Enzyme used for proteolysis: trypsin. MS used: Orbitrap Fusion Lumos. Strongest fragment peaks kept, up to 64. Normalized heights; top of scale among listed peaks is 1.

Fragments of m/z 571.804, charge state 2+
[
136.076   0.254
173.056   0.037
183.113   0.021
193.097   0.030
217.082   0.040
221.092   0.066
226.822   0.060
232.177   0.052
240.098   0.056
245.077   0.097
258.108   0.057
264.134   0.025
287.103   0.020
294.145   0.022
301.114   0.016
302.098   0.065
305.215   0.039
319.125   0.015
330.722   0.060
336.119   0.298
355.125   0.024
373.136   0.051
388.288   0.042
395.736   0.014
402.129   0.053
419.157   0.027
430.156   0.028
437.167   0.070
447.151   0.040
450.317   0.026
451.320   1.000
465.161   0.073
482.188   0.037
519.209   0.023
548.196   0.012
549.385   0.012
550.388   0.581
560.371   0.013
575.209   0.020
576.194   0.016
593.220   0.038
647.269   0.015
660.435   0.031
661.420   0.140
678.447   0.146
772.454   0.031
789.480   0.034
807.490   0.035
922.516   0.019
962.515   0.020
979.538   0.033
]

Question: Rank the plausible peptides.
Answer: YGDEQVK[TMTpro]
Est. probability: 0.99

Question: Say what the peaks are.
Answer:
136.08	Y immonium
173.06	internal GD
193.10	a(2)
217.08	internal DE-CO
221.09	b(2)
240.10	internal EQ-H2O
245.08	internal DE
258.11	internal EQ
302.10	internal GDE
305.22	whole tag
336.12	b(3)
355.13	internal DEQ-H2O
373.14	internal DEQ
395.74	y(4)-NH3^2
430.16	internal GDEQ
437.17	a(4)
447.15	b(4)-H2O
451.32	y(1)
465.16	b(4)
550.39	y(2)
575.21	b(5)-H2O
576.19	b(5)-NH3
593.22	b(5)
660.44	y(3)-H2O
661.42	y(3)-NH3
678.45	y(3)
789.48	y(4)-H2O
807.49	y(4)
922.52	y(5)
962.52	y(6)-NH3
979.54	y(6)

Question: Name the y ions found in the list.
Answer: y1, y2, y3, y4, y5 and y6.

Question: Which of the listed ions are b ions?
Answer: b2, b3, b4 and b5.

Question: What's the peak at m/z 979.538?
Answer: m/z 979.538 is labelled y(6), which refers to the last 6 residues (GDEQVK), charge 1+.